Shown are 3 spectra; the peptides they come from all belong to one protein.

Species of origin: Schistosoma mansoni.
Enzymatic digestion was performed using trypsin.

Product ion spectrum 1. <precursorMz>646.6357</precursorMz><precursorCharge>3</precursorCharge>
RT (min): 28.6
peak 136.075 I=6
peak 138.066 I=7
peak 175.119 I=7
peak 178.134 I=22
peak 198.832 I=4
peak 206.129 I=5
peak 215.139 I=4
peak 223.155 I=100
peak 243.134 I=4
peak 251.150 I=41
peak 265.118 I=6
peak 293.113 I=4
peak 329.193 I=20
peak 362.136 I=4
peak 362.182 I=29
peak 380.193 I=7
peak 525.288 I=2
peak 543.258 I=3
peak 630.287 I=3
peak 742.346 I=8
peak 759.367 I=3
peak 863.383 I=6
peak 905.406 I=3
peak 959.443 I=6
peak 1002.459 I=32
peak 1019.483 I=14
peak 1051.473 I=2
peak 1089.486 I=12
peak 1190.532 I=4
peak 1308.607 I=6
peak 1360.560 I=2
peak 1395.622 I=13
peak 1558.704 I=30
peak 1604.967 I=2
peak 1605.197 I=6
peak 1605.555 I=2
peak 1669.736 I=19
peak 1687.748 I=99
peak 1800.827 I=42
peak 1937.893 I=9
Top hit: HIEYSTTSPYGC[Carbamidomethyl]GRPGR
Probability: 0.99
Other contenders: none close
Peak identities: Imm-Y (136.08); y1 (175.12); int. IE-28 (215.14); a2 (223.16); int. IE (243.13); b2 (251.15); int. EY-28 (265.12); int. EY (293.11); y3 (329.19); b3-18 (362.18); b3 (380.19); y5-17 (525.29); b4 (543.26); b5 (630.29); y7-17 (742.35); y7 (759.37); y8-17 (905.41); y9-17 (1002.46); y9 (1019.48); y10-17 (1089.49); y11-17 (1190.53); y12 (1308.61); y14 (1558.70); y15-18 (1669.74); y15 (1687.75); y16 (1800.83); parent (1937.89)

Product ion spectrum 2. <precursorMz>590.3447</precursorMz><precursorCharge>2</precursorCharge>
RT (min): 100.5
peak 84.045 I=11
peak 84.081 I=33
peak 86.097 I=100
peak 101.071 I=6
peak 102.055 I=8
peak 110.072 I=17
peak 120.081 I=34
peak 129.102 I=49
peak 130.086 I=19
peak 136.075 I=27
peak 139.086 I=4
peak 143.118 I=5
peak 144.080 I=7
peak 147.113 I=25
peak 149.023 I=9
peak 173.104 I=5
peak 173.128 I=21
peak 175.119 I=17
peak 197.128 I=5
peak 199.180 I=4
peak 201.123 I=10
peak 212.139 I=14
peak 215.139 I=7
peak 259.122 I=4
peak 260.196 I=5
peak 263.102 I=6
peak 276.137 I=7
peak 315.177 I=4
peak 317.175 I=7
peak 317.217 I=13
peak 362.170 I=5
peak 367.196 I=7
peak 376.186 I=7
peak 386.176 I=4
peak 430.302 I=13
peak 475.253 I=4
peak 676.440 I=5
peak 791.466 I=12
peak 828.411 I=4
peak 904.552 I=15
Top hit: M[Oxidation]KLDFVLGLK
Probability: 0.99
Other contenders: none close
Peak identities: Imm-K-17 (84.08); Imm-L/I (86.10); Imm-F (120.08); y1-18 (129.10); y1-17 (130.09); y1 (147.11); b2-64 (212.14); y2 (260.20); int. DF (263.10); b2 (276.14); y3 (317.22); int. DFV (362.17); int. LDF (376.19); y4 (430.30); int. LDFV (475.25); y6 (676.44); y7 (791.47); y8 (904.55)

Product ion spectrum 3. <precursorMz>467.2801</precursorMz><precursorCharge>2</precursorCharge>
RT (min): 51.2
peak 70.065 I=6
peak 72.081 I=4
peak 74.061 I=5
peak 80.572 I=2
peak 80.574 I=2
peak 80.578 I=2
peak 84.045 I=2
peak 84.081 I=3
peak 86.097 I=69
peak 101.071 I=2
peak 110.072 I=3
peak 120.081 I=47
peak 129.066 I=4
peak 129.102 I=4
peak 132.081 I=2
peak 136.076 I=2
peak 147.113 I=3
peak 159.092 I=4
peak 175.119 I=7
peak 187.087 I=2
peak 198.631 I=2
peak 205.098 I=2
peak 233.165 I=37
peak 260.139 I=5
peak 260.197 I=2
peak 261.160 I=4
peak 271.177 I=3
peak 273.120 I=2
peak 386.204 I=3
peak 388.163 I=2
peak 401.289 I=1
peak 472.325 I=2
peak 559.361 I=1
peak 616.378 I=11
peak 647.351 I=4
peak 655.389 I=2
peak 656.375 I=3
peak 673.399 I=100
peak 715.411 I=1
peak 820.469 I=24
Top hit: LFGGSALLR
Probability: 0.99
Other contenders: none close
Peak identities: Imm-L/I (86.10); Imm-F (120.08); y1 (175.12); int. FG (205.10); a2 (233.17); b2 (261.16); y2-17 (271.18); int. GGSA (273.12); y3 (401.29); y4 (472.33); y5 (559.36); y6 (616.38); y7-18 (655.39); y7-17 (656.38); y7 (673.40); y8 (820.47)

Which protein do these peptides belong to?
Small ribosomal subunit protein uS4 (G4VTQ8).

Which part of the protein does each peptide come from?
LFGGSALLR (70-78), MKLDFVLGLK (91-100), HIEYSTTSPYGCGRPGR (155-171).

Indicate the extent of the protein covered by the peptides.
They cover 36 of 192 residues (19%).